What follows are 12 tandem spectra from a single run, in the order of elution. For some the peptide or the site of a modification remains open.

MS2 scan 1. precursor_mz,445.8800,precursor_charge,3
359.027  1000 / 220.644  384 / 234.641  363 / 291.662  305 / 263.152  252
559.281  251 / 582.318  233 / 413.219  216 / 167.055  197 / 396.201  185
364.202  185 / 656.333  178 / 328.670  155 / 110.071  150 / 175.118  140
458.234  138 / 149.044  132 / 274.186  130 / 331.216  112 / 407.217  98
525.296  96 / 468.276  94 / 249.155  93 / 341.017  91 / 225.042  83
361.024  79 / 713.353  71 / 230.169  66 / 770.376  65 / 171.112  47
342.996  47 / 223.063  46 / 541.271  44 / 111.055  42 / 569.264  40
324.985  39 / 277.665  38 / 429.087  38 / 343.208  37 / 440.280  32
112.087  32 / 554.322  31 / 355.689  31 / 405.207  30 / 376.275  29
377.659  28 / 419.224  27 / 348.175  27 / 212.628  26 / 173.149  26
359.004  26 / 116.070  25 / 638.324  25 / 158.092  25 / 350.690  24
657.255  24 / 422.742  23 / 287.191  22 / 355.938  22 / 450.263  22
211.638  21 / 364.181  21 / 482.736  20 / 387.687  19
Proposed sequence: [TMT6plex]-THGGPTDS[Phospho]VR (very strong)
Monoisotopic mass: 1334.6183 Da | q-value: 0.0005 | Protein match: Superoxide dismutase [Cu-Zn] (sod1, O73872)
Peak assignments: y1 175.118; y2 274.186; y5 657.255; y6++ 377.659; b1 331.216; b2 468.276; b2++ 234.641; b3 525.296; b3++ 263.152; b4 582.318; b4++ 291.662; y1-NH3 158.092; y3-H3PO4 343.208; y4-H3PO4 458.234; y5-H3PO4 559.281; y6-H3PO4 656.333; y6-H3PO4++ 328.670; y7-H3PO4 713.353; y8-H3PO4 770.376; b2-H2O 450.263; b8-H3PO4++ 482.736; a2 440.280; a4 554.322; p-H3PO4+++ 413.219; Imm-H 110.071; Imm-R-NH3 112.087; cleaved tag 230.169

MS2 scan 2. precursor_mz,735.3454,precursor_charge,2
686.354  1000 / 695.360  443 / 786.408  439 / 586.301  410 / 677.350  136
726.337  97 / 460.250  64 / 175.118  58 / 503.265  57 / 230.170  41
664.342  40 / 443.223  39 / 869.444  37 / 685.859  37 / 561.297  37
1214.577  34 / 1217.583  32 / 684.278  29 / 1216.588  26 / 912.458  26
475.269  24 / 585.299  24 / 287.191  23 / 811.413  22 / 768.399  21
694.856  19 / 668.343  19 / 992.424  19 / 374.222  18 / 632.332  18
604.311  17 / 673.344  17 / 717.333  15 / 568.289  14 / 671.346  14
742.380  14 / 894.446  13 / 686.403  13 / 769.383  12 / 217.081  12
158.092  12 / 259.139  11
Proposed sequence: [TMT6plex]-GSET[Phospho]PGATPSTR (very strong)
Monoisotopic mass: 1468.6762 Da | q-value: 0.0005 | Protein match: Splicing factor 3B subunit 1 (sf3b1, F1QQZ1)
Peak assignments: y1 175.118; y4 460.250; y5 561.297; y6 632.332; y8 786.408; b1 287.191; b2 374.222; b3 503.265; b4 684.278; y1-NH3 158.092; y2-NH3 259.139; y4-NH3 443.223; y7-H2O 671.346; y8-H2O 768.399; y8-NH3 769.383; y9-H3PO4 869.444; b4-H3PO4 586.301; b7-H3PO4 811.413; b8-H3PO4 912.458; b8-H2O 992.424; a3 475.269; p-H3PO4++ 686.354; p-H2O++ 726.337; int SE 217.081; cleaved tag 230.170

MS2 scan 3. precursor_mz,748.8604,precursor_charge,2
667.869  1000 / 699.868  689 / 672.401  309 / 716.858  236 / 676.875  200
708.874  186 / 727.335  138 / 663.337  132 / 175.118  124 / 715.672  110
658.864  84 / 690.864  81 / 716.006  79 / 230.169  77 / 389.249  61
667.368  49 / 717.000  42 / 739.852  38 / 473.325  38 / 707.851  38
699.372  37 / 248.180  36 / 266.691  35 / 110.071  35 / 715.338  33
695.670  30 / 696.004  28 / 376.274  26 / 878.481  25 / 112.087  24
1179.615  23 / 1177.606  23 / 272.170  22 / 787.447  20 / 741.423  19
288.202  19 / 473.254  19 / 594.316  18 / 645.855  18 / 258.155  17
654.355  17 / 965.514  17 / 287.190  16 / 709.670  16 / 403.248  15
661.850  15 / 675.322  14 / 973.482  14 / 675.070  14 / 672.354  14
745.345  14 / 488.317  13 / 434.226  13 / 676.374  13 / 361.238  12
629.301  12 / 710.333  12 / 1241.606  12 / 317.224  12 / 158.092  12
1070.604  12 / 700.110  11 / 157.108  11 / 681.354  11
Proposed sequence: [TMT6plex]-GM[Oxidation]SHS[Phospho]PSVTLR (strong)
Monoisotopic mass: 1495.7057 Da | Protein match: Prospero homeobox protein 1a isoform X1 (prox1a, A0AC58HM34)
Peak assignments: y1 175.118; y2 288.202; y3 389.249; y4 488.317; y6 672.401; b1 287.190; b2 434.226; y1-H2O 157.108; y1-NH3 158.092; y7-H3PO4 741.423; y8-H3PO4 878.481; y9-H3PO4 965.514; b4-CH4SO 594.316; b5-H3PO4 727.335; p-H3PO4++ 699.868; p-CH4SO++ 716.858; p-H2O++ 739.852; Imm-H 110.071; Imm-R-NH3 112.087; cleaved tag 230.169

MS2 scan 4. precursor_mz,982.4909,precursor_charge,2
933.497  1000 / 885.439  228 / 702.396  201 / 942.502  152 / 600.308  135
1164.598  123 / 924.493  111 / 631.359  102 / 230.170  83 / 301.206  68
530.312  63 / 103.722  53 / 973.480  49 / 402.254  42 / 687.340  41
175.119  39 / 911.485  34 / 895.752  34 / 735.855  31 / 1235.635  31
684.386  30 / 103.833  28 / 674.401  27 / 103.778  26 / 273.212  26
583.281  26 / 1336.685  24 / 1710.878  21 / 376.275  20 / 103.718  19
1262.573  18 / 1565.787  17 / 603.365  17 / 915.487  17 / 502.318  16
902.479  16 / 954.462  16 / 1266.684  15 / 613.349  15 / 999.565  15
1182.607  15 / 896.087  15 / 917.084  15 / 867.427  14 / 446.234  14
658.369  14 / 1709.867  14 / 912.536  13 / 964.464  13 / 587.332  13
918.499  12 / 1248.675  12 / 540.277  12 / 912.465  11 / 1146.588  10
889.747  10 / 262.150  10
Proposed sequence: [TMT6plex]-ATQTAPLS[Phospho]PTSPGPSSR (strong)
Monoisotopic mass: 1962.9615 Da | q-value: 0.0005 | Protein match: Bridge-like lipid transfer protein family member 3B isoform X1 (bltp3b, A0A8M3B8Z1)
Peak assignments: y1 175.119; y2 262.150; y4 446.234; y6 600.308; y7 687.340; y9 885.439; y12 1262.573; b1 301.206; b2 402.254; b3 530.312; b4 631.359; b5 702.396; b7 912.536; y6-NH3 583.281; y9-H2O 867.427; y10-H3PO4 954.462; y12-H3PO4 1164.598; y13-H3PO4 1235.635; y14-H3PO4 1336.685; y16-H3PO4 1565.787; b4-H2O 613.349; b5-H2O 684.386; b11-H3PO4 1266.684; a1 273.212; a3 502.318; a4 603.365; a5 674.401; p-H3PO4++ 933.497; p-H2O++ 973.480; cleaved tag 230.170

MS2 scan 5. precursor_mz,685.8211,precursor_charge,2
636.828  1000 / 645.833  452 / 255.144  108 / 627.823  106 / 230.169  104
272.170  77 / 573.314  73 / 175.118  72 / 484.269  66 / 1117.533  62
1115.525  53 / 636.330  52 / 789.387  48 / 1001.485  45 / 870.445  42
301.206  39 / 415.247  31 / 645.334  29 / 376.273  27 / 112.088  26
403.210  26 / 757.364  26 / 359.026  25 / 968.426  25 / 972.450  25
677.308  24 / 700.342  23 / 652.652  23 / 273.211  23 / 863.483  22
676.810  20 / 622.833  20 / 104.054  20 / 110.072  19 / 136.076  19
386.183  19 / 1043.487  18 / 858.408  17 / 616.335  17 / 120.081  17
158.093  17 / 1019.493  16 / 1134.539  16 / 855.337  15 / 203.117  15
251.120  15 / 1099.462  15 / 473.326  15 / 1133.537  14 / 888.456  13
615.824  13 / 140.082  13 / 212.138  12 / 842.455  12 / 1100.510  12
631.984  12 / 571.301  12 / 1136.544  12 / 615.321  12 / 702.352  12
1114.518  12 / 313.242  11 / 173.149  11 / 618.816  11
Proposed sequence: [TMT6plex]-ANS[Phospho]SEGLMPR (very strong)
Monoisotopic mass: 1369.6264 Da | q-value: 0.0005 | Protein match: adenylate cyclase (adcy6b, A0A8M1RMQ6)
Peak assignments: y1 175.118; y2 272.170; y3 403.210; y5 573.314; y6 702.352; y7 789.387; b1 301.206; b2 415.247; b6 855.337; b7 968.426; b8 1099.462; y1-NH3 158.093; y2-NH3 255.144; y3-NH3 386.183; y8-H3PO4 858.408; y9-H3PO4 972.450; b3-H3PO4 484.269; b4-H3PO4 571.301; b5-H3PO4 700.342; b6-H3PO4 757.364; b7-H3PO4 870.445; b8-H3PO4 1001.485; a1 273.211; p-H3PO4++ 636.828; p-H2O++ 676.810; p-NH3++ 677.308; Imm-M 104.054; Imm-R-NH3 112.088; cleaved tag 230.169

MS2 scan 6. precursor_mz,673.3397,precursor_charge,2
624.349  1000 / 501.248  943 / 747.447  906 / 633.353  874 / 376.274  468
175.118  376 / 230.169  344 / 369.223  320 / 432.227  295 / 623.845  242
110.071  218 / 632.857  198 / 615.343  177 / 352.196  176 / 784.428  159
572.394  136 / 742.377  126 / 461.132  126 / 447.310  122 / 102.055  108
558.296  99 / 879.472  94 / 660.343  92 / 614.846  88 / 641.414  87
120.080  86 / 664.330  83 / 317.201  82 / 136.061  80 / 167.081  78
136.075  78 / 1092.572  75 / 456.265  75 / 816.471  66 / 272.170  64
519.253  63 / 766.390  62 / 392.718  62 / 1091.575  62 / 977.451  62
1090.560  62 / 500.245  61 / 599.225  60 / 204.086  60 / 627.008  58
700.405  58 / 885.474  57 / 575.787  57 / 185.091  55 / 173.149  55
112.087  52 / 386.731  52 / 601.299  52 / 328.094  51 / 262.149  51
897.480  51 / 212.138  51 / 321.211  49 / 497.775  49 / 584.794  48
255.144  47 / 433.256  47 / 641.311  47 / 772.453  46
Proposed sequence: [TMT6plex]-SDS[Phospho]PPAIPPR (very strong)
Monoisotopic mass: 1344.6642 Da | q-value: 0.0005 | Protein match: Son of sevenless homolog 2 (sos2, F1R019)
Peak assignments: y1 175.118; y2 272.170; y3 369.223; y7 747.447; b1 317.201; b2 432.227; b3 599.225; b7 977.451; y2-NH3 255.144; y3-NH3 352.196; y8-H3PO4 816.471; b3-H3PO4 501.248; b6-H3PO4 766.390; b7-H3PO4 879.472; p-H3PO4++ 624.349; p-H2O++ 664.330; Imm-R-NH3 112.087; cleaved tag 230.169

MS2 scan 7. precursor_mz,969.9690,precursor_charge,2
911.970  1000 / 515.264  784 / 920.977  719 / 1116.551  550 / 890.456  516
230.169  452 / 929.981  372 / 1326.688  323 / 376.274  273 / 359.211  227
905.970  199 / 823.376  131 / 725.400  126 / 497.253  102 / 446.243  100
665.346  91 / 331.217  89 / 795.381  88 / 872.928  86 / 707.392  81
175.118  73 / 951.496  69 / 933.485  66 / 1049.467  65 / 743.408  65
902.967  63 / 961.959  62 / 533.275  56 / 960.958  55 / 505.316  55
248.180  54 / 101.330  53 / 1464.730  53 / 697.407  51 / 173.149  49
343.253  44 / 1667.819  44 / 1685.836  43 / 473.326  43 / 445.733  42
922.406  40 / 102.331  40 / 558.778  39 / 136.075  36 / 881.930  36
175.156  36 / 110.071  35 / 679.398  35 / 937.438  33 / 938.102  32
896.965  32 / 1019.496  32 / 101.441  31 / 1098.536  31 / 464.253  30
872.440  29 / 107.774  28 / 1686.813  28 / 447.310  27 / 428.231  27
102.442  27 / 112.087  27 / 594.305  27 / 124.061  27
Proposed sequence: [TMT6plex]-ESS[Phospho]PLPEPQC[Carbamidomethyl]EK[TMT6plex] (very strong)
Monoisotopic mass: 1937.9211 Da | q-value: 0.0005 | Protein match: Rho guanine nucleotide exchange factor 5 isoform X1 (arhgef15b, A0A8M3BE83)
Peak assignments: y1 376.274; y2 505.316; y3 665.346; y5 890.456; y6 1019.496; y7 1116.551; y7++ 558.778; y9 1326.688; b1 359.211; b2 446.243; b5 823.376; b7 1049.467; y5-H2O 872.440; y7-H2O 1098.536; b2-H2O 428.231; b3-H3PO4 515.264; b5-H3PO4 725.400; b7-H3PO4 951.496; a1 331.217; a5 795.381; p-H3PO4++ 920.977; p-H2O++ 960.958; cleaved tag 230.169

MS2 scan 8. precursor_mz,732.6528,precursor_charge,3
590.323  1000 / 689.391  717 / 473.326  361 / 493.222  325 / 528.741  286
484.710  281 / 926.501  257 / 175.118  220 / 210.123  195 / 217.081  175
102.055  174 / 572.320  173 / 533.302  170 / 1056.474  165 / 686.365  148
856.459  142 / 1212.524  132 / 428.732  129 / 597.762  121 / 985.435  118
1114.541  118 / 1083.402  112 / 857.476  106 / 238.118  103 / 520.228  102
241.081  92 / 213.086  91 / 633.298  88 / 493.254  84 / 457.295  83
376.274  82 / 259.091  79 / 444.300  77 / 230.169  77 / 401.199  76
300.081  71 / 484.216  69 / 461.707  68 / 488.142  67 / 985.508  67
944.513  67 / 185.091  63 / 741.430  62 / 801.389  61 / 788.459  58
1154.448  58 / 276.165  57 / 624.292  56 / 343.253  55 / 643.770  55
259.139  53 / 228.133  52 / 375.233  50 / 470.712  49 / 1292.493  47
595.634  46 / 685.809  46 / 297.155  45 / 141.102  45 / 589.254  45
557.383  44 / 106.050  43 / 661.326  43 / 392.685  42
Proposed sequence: [TMT6plex]-LNDNDS[Phospho]DASS[Phospho]VVGGTVTR (strong); else [TMT6plex]-LNDNDS[Phospho]DAS[Phospho]SVVGGTVTR (very weak)
Monoisotopic mass: 2194.9347 Da | Protein match: Lamin A (lmna, B3DKC5)
Peak assignments, taking the likeliest candidate: y1 175.118; y2 276.165; y3 375.233; y5 533.302; y6 590.323; y7 689.391; y8 788.459; b1 343.253; b2 457.295; b3 572.320; b4 686.365; b5 801.389; b8 1154.448; y2-NH3 259.139; y9-H3PO4 857.476; y10-H3PO4 944.513; b7-H3PO4 985.435; b8-H3PO4 1056.474; cleaved tag 230.169

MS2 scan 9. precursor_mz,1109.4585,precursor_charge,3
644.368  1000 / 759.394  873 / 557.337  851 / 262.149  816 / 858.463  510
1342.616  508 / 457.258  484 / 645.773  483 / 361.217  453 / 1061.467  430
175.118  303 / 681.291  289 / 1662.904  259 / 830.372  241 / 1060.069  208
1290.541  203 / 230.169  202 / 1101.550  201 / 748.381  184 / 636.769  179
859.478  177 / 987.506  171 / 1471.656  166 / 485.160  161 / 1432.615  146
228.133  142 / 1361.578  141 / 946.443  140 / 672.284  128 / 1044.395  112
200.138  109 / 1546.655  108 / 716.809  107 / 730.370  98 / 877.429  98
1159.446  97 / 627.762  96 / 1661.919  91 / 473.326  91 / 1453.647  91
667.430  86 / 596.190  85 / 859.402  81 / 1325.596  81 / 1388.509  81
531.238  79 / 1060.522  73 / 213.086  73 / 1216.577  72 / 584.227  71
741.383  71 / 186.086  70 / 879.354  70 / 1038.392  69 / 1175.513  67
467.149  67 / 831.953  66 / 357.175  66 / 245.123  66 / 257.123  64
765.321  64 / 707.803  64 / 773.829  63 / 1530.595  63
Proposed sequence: [Acetyl]-STC[Carbamidomethyl]K[TMT6plex]ES[Phospho]DGGDAANLEGS[Phospho]DNEVDSPVVSR (weak); else [Acetyl]-S[Phospho]TC[Carbamidomethyl]K[TMT6plex]ESDGGDAANLEGS[Phospho]DNEVDSPVVSR (very weak)
Protein match: Coiled-coil domain-containing protein 86 (ccdc86, A2BG55)
Peak assignments, taking the likeliest candidate: y1 175.118; y2 262.149; y3 361.217; y5 557.337; y6 644.368; y7 759.394; y8 858.463; y9 987.506; y10 1101.550; y11 1216.577; b4 748.381; b5 877.429; b7 1159.446; b10 1388.509; b12 1530.595; b14++ 879.354; y2-NH3 245.123; y7-H2O 741.383; y13-H3PO4 1342.616; y14-H3PO4 1471.656; b2-H2O 213.086; b4-H2O 730.370; b6-H3PO4 946.443; b7-H3PO4 1061.467; b7-H3PO4++ 531.238; b9-H3PO4 1175.513; b10-H3PO4 1290.541; b10-H3PO4++ 645.773; b11-H3PO4 1361.578; b11-H3PO4++ 681.291; b12-H3PO4 1432.615; b12-H3PO4++ 716.809; b13-H3PO4 1546.655; b13-H3PO4++ 773.829; b14-H3PO4++ 830.372; int AN 186.086; int NL-CO 200.138; int NL 228.133; int AAN 257.123; int NLE 357.175; int LEGS[Phospho] 467.149; cleaved tag 230.169

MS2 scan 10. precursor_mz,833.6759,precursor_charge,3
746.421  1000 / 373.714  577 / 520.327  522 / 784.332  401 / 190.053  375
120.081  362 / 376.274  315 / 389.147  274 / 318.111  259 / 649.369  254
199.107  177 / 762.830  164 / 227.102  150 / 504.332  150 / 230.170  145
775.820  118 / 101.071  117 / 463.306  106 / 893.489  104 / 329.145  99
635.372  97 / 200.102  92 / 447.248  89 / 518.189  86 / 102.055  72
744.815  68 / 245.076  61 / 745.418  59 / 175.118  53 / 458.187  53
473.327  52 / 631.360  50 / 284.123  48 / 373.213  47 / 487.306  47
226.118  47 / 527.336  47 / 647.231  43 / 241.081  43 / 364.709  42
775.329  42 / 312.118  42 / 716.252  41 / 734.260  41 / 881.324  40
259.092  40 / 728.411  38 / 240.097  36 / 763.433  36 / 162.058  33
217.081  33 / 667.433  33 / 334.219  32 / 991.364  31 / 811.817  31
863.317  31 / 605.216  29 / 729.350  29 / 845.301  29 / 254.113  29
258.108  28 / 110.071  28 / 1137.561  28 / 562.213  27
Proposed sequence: [Acetyl]-M[Oxidation]QAEEQGDFS[Phospho]TDEFPEGSK[TMT6plex] (moderate); else [Acetyl]-M[Oxidation]QAEEQGDFST[Phospho]DEFPEGSK[TMT6plex] (very weak)
Protein match: Heterogeneous nuclear ribonucleoprotein D-like isoform X1 (hnrnpdl, A0AC58GJC7)
Peak assignments, taking the likeliest candidate: y1 376.274; y2 463.306; y3 520.327; y4 649.369; y5 746.421; y5++ 373.714; y6 893.489; y6++ 447.248; y8 1137.561; b1 190.053; b2 318.111; b3 389.147; b4 518.189; b5 647.231; y4-H2O 631.360; y5-H2O 728.411; y5-H2O++ 364.709; b2-CH4SO 254.113; a1 162.058; int PE-CO 199.107; int QA 200.102; int TD 217.081; int PE 227.102; int EQ-H2O 240.097; int EE-H2O 241.081; int DE 245.076; int EQ 258.108; int EE 259.092; int PEG 284.123; int QAE 329.145; int QAEE 458.187; Imm-Q 101.071; Imm-E 102.055; Imm-F 120.081; cleaved tag 230.170

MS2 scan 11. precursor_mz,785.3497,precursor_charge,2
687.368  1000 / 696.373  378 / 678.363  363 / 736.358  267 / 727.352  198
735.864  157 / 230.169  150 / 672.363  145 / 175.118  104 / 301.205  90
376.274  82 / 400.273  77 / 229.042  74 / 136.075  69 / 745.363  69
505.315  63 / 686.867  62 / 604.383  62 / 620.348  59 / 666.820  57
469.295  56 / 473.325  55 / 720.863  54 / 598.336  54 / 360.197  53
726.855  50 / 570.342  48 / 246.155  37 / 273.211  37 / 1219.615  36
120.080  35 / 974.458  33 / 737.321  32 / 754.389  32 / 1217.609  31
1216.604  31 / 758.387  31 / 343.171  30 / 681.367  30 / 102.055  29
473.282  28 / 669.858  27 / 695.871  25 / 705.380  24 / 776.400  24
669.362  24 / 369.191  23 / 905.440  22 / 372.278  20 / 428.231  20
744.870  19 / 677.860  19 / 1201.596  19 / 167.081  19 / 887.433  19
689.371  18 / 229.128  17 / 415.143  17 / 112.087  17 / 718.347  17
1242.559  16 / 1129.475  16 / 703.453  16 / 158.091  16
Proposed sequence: [TMT6plex]-AVS[Phospho]ESS[Phospho]FLNAR (moderate); else [TMT6plex]-AVS[Phospho]ES[Phospho]SFLNAR (very weak)
Protein match: Formin-binding protein 1a isoform X1 (fnbp1a, A0A8M3B4Q2)
Peak assignments, taking the likeliest candidate: y1 175.118; y2 246.155; y3 360.197; y4 473.282; y5 620.348; b1 301.205; b2 400.273; y1-NH3 158.091; y2-NH3 229.128; y3-NH3 343.171; y6-H3PO4 689.371; y7-H3PO4 776.400; y8-H3PO4 905.440; b3-H3PO4 469.295; b4-H3PO4 598.336; a1 273.211; a2 372.278; p-H3PO4++ 736.358; Imm-E 102.055; Imm-R-NH3 112.087; Imm-F 120.080; cleaved tag 230.169

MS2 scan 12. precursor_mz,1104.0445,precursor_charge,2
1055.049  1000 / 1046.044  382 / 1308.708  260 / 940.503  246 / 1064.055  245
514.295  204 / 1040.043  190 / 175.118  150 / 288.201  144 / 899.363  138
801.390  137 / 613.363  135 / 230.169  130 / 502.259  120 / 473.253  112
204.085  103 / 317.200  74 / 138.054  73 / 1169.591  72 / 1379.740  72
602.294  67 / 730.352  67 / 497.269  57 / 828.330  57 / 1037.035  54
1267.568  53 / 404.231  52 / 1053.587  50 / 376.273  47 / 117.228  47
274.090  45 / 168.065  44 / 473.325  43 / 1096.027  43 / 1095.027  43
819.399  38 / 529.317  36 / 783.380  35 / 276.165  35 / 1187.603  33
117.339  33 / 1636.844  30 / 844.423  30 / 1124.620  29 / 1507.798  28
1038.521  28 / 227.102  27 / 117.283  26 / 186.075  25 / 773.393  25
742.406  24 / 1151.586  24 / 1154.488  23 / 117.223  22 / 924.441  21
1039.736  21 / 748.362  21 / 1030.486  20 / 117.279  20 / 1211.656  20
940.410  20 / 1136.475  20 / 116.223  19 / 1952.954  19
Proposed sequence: [TMT6plex]-SSS[Phospho]EQAPSALPTEVPEIR (very strong)
Monoisotopic mass: 2206.0721 Da | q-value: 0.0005 | Protein match: Transcription factor HIVEP2a isoform X1 (hivep2a, A0AC58I3W1)
Peak assignments: y1 175.118; y2 288.201; y4 514.295; y5 613.363; y6 742.406; y8 940.503; y9 1053.587; y10 1124.620; y11 1211.656; y12 1308.708; y13 1379.740; y14 1507.798; y15 1636.844; b1 317.200; b2 404.231; b5 828.330; b6 899.363; b9 1154.488; b10 1267.568; y4-NH3 497.269; b3-H3PO4 473.253; b4-H3PO4 602.294; b5-H3PO4 730.352; b6-H3PO4 801.390; b9-H2O 1136.475; b10-H3PO4 1169.591; p-H3PO4++ 1055.049; p-H2O++ 1095.027; int PE 227.102; cleaved tag 230.169

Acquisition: Organism: Danio rerio. The study asks how loss of the fatty acid elongase elovl6 rewires lipid and glucose metabolism in zebrafish liver. Livers of wild-type and elovl6 knockout fish (three fish pooled per sample, three samples per genotype) were analysed by transcriptomics, TMT proteomics and TMT phosphoproteomics. These runs are high-pH fractions of one TMT-labelled, phosphopeptide-enriched pool holding both genotypes. The sample was digested using trypsin. Precursors were fragmented using HCD; instrument: Q Exactive Plus.